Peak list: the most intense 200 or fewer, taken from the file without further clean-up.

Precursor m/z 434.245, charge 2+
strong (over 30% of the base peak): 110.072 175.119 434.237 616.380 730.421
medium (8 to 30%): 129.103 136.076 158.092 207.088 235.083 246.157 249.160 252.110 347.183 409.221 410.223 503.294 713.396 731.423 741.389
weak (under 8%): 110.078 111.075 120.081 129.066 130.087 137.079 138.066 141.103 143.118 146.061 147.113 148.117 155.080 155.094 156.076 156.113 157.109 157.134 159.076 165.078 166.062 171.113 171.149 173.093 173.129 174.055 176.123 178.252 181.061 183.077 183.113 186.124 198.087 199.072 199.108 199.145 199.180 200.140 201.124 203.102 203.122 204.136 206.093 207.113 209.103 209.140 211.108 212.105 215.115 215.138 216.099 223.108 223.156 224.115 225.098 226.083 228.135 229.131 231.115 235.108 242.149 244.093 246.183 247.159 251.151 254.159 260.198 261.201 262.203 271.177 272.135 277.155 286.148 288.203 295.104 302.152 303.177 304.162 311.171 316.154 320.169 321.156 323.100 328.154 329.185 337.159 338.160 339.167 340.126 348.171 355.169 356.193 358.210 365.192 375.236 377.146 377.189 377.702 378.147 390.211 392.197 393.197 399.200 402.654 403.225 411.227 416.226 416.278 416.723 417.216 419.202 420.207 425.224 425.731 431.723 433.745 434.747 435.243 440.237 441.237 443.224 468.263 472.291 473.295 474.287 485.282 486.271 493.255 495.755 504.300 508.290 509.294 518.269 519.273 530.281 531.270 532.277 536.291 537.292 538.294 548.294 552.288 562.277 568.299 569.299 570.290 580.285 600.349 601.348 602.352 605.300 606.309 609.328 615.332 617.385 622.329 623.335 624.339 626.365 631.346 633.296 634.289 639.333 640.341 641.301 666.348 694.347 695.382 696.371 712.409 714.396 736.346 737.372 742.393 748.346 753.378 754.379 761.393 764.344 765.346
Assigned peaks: 175.119 = y1+ +R | 288.203 = y2+ +L | 375.236 = y3+ +S | 503.294 = y4+ +Q | 616.380 = y5+ +L | 730.421 = y6+ +N | 252.110 = b2+ +HN | 365.192 = b3+ +L | 493.255 = b4+ +Q | 580.285 = b5+ +S | 157.109 = y1-H2O+ | 158.092 = y1-NH3+ | 271.177 = y2-NH3+ | 358.210 = y3-NH3+ | 485.282 = y4-H2O+ | 486.271 = y4-NH3+ | 712.409 = y6-H2O+ | 713.396 = y6-NH3+ | 235.083 = b2-NH3+ | 348.171 = b3-NH3+ | 562.277 = b5-H2O+ | 224.115 = a2+ | 552.288 = a5+ | 425.731 = parent-NH3++ | 173.129 = int(SL-CO) | 183.113 = int(SL-H2O) | 198.087 = int(QS-H2O) | 200.140 = int(NL-CO) | 201.124 = int(SL) | 216.099 = int(QS) | 228.135 = int(NL) | 242.149 = int(LQ) | 311.171 = int(LQS-H2O) | 329.185 = int(LQS) | 356.193 = int(NLQ) | 443.224 = int(NLQS) | 110.072 = imm H | 111.075 = imm H isotope | 176.123 = y1+ isotope | 504.300 = y4+ isotope | 617.385 = y5+ isotope | 714.396 = y6-NH3+ isotope | 731.423 = y6+ isotope
Rank 1: HNLQSLR
Confidence: 0.99
Elemental formula: C36H62N14O11 | Neutral mass: 866.475 Da | Order not shown by the fragments: none
Likely co-fragmented peptide: VVLGATKDQGGTR (3+), giving 199.145 = b2+ | 390.211 = y4+ | 518.269 = y5+ | 633.296 = y6+ | 761.393 = y7+

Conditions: Species sampled: Moorella thermoacetica ATCC 39073. Proteomics of the Moorella thermoacetica-CdS photosynthetic biohybrid system, aiming to clarify electron transport, CO2 fixation and energy production. Cleavage enzyme: trypsin. Recorded with HCD fragmentation (instrument: Orbitrap Fusion Lumos).